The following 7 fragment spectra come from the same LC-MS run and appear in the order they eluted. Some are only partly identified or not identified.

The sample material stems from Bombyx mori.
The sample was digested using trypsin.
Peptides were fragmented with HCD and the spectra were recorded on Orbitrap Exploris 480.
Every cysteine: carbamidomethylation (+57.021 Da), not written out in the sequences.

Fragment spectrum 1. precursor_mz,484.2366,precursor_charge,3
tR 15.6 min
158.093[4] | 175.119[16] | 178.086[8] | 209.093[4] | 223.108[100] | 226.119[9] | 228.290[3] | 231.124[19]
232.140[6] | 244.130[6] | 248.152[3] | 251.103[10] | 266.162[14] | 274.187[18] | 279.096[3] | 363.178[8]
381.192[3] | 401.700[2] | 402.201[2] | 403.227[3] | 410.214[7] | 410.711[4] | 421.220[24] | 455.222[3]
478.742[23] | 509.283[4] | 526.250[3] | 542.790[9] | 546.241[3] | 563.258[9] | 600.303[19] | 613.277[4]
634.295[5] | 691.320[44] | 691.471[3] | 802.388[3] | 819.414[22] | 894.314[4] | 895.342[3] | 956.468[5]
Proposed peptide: SYDKHKGACEVR selected as M+1
Match confidence: secure, 99%
Modified residues: only the fixed ones; Monoisotopic mass: 1448.6830 Da; Matched intensity: 76%; Precursor neutral mass: 1449.688 Da (M+1 peak)
Ion assignments:
223.11  a2
691.32  y6
478.74  y8²⁺
819.41  y7
600.30  y10²⁺
274.19  y2
175.12  y1
266.16  int. KH
251.10  b2
563.26  y4
542.79  y9²⁺
410.21  y7²⁺
244.13  int. DK
956.47  y8
634.30  y5
613.28  b5-H2O
509.28  int. DKHK
158.09  y1-NH3
546.24  y4-NH3
802.39  y7-NH3
279.10  int. YD
403.23  y3
402.20  y7-NH3²⁺+i
401.70  y7-NH3²⁺

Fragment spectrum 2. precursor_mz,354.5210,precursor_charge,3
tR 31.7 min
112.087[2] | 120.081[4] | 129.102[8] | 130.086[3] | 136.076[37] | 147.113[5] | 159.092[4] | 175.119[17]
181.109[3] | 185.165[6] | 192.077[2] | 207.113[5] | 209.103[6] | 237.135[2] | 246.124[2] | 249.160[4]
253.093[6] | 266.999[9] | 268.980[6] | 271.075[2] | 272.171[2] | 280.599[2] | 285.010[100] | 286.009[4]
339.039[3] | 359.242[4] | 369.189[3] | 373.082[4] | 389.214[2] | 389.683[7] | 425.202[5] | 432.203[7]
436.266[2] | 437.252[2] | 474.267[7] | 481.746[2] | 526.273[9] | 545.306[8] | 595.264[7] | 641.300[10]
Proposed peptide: VLAHDHVDR
Match confidence: secure, 99%
Modified residues: none; Monoisotopic mass: 1060.5414 Da; Mass error: -0.2 ppm; Matched intensity: 19%; Precursor neutral mass: 1060.541 Da; Specificity: one end was not made by the enzyme
Ion assignments:
175.12  y1
641.30  y5
526.27  y4
389.68  y6²⁺
185.17  a2
425.20  y7²⁺
389.21  y3
481.75  y8²⁺
112.09  immonium R-NH3

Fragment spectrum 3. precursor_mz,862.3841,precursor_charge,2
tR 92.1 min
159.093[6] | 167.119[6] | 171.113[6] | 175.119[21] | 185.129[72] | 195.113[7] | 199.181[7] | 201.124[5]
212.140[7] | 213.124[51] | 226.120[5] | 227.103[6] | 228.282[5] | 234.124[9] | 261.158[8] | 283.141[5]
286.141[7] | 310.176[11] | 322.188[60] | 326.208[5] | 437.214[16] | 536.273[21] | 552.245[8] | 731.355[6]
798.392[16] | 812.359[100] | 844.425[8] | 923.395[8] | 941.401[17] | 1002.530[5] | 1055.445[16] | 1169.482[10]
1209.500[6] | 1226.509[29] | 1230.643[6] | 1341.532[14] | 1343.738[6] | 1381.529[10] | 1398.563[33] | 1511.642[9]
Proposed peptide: (+42.01)-GLLGDGNNEPYDDFR
Match confidence: probable, 85%
Modified residues: acetylation on the N-terminus; Monoisotopic mass: 1722.7485 Da; Mass error: +3.0 ppm; Matched intensity: 77%; Precursor neutral mass: 1722.754 Da
Ion assignments:
812.36  y6
185.13  a2
322.19  y2
213.12  b2
1398.56  y12
1226.51  y10
175.12  y1
941.40  y7
437.21  y3
1055.45  y8
1341.53  y11
1381.53  y12-NH3
1169.48  y9
1511.64  y13
552.25  y4
923.40  y7-H2O
286.14  int. LGD
195.11  b2-H2O
171.11  int. LG
227.10  int. EP
326.21  b3

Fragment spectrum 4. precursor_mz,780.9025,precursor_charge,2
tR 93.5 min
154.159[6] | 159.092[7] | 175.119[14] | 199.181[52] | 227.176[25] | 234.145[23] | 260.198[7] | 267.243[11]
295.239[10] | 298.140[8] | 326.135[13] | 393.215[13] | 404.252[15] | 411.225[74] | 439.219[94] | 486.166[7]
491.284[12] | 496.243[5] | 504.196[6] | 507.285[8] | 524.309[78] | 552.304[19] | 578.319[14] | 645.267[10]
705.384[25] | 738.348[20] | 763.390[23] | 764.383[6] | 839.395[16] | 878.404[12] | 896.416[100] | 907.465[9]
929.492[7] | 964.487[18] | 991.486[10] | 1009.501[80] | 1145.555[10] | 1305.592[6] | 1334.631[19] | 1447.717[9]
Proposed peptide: ILD(-18.01)DILGTCSSGISK
Match confidence: uncertain, 45%
Not ruled out: ILDD(-18.01)ILGTCSSGISK - uncertain, 45%
Too few site-determining ions to place the modification firmly.
Precursor neutral mass: 1559.790 Da
Ion assignments for the first candidate:
896.42  y9
439.22  b4
1009.50  y10
524.31  a5
411.23  a4
199.18  a2
227.18  b2
234.15  y2
738.35  y7
1334.63  y13
552.30  b5
839.40  y8
404.25  y4
578.32  y6
326.14  int. LD(-18.01)D
491.28  y5
878.40  y9-H2O
991.49  y10-H2O
1447.72  y14

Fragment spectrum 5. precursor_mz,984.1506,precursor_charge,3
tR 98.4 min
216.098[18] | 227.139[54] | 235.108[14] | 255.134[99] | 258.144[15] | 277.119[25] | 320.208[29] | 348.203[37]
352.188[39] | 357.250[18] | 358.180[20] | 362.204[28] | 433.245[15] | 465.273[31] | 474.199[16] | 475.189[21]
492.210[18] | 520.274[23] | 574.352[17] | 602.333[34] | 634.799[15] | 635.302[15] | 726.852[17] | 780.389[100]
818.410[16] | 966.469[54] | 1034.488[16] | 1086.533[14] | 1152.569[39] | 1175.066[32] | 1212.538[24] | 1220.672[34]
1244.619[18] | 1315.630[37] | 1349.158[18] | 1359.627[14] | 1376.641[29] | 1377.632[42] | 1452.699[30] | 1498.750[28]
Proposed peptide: (+26.02)-VEPLHPDQDQTLVHYSVWPYSASQK
Match confidence: probable, 90%
Modified residues: an acetaldehyde adduct on the N-terminus; Monoisotopic mass: 2949.4297 Da; Mass error: +0.1 ppm; Matched intensity: 67%; Precursor neutral mass: 2949.430 Da
Ion assignments:
780.39  y7
255.13  b2
966.47  y8
227.14  a2
352.19  b3
1152.57  y10
348.20  int. PLH
1315.63  y11
602.33  b5
1175.07  y20²⁺
465.27  b4
1452.70  y12
1498.75  b13
362.20  y3
520.27  y5
216.10  int. SQ
726.85  y12²⁺
818.41  b14²⁺
433.25  y4
635.30  b11-H2O²⁺+i
258.14  y2-NH3
634.80  b11-H2O²⁺

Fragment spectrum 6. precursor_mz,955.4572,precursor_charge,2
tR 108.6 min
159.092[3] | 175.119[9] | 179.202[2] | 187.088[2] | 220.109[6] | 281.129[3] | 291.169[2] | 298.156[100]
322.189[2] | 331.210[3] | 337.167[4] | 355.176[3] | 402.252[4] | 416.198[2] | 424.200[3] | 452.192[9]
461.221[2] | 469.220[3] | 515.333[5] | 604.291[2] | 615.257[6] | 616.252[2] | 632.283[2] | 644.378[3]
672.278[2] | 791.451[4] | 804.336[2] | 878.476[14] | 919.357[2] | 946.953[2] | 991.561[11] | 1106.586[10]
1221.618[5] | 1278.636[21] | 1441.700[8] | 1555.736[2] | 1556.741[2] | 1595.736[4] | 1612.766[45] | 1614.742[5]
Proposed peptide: no confident match
Precursor neutral mass: 1908.900 Da

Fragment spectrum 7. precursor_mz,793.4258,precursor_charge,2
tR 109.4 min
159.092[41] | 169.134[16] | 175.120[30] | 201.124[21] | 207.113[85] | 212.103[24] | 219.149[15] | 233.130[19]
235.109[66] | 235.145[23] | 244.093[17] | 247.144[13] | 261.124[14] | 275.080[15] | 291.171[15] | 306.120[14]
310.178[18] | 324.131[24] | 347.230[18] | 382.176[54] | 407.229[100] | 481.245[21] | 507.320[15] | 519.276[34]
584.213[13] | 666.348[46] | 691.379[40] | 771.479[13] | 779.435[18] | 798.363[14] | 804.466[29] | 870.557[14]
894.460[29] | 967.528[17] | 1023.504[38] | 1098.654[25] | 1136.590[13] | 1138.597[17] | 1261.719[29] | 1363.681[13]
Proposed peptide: EGHYDLVQLLLER selected as M+1
Match confidence: probable, 85%
Modified residues: none; Monoisotopic mass: 1583.8308 Da; Matched intensity: 19%; Precursor neutral mass: 1584.837 Da (M+1 peak)
Ion assignments:
691.38  y11-NH3²⁺
175.12  y1
1261.72  y10
1098.65  y9
324.13  b3
870.56  y7
306.12  b3-H2O
771.48  y6
584.21  b5-H2O